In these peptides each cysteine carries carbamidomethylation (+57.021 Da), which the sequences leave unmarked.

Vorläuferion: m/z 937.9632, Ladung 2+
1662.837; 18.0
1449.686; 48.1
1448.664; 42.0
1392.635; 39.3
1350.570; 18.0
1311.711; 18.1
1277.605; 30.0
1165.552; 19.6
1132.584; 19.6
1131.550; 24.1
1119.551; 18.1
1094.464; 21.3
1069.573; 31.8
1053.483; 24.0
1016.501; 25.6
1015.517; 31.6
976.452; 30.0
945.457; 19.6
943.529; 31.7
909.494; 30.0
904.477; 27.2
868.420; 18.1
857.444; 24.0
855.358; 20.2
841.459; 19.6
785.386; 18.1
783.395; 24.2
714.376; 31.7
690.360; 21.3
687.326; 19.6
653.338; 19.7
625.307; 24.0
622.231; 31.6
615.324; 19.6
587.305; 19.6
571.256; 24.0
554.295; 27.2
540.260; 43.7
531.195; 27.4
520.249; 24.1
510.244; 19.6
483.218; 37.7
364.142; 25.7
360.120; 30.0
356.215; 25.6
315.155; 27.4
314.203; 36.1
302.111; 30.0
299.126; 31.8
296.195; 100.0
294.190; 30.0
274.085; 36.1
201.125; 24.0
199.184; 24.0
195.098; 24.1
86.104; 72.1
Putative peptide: ISLIGNFDGTGFLTEYK (very likely, 90%)
Calculated mass: 1873.9462 Da; Bond coverage: 8 of 16; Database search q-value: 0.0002; Protein: Uncharacterized protein (Q9R7I2); Position in protein: 159-175; Protein's organism: Helicobacter pylori; Observed mass: 1873.912 Da; Residues whose order the peaks leave open: I1-S2, G5-N6, F7-D8, G9-T10, G11-F12, T14-K17
Marked peaks: [(540.26, "y4"), (653.34, "y5"), (857.44, "y7"), (1015.52, "y9"), (1277.61, "y11"), (1448.66, "y13"), (201.13, "b2"), (314.20, "b3"), (783.40, "y6-NH3"), (687.33, "y12-H2O^2"), (296.20, "b3-H2O")]

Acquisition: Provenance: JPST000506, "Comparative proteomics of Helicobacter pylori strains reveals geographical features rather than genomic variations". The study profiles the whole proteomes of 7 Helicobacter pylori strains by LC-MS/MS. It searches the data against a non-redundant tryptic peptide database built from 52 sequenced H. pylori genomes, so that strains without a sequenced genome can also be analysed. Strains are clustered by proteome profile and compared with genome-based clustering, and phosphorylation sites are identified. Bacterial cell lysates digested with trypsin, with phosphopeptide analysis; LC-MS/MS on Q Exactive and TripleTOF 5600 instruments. The proteins were cleaved with trypsin.